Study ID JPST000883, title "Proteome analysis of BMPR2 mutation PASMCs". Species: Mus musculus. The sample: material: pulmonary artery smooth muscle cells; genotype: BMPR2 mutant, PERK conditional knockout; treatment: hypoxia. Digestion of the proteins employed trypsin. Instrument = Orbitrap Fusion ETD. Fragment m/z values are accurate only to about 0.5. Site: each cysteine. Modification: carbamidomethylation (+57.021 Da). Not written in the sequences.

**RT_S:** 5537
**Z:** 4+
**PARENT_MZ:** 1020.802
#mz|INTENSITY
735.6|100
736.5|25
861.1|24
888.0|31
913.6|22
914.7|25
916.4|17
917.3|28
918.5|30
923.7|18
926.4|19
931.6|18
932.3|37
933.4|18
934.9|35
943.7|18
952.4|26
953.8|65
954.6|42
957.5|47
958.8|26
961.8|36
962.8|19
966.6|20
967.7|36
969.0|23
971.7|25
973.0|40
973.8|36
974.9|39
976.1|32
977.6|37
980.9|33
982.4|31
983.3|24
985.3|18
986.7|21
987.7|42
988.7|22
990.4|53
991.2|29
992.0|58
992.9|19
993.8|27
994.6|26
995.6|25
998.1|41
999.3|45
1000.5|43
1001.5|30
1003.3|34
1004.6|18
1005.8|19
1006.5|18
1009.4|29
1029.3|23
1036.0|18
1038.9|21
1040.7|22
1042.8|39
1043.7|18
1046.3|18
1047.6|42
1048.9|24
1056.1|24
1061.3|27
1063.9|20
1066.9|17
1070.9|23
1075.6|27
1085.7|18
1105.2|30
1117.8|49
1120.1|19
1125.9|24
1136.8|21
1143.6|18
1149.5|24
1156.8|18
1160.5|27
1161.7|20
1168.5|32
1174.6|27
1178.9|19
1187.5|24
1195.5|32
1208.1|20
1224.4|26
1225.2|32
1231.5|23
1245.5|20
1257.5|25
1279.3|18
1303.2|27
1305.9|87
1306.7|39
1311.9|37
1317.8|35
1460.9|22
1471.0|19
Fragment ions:
b25++	1305.9
y19++	1117.8
y36+++	1317.8
b10	918.5
b12	1160.5
b12 M+1	1161.7
b12-NH3 or b32+++	1143.6
b18++	923.7
Sequences that fit:
  KDGSASGTTLLEALDCILPPTRPTDKPLRLPLQDVYK isolated at M+1: 0.75
  KDGSASGTTLLEALDCILPPTRPTDKPLRLPLQ[Deamidated]DVYK: 0.10
Protein match: Elongation factor 1-alpha 1 (Eef1a1, P10126); Location: 219-255; Protein's organism: Mus musculus; Neutral mass: 4079.179 Da (M+1 peak)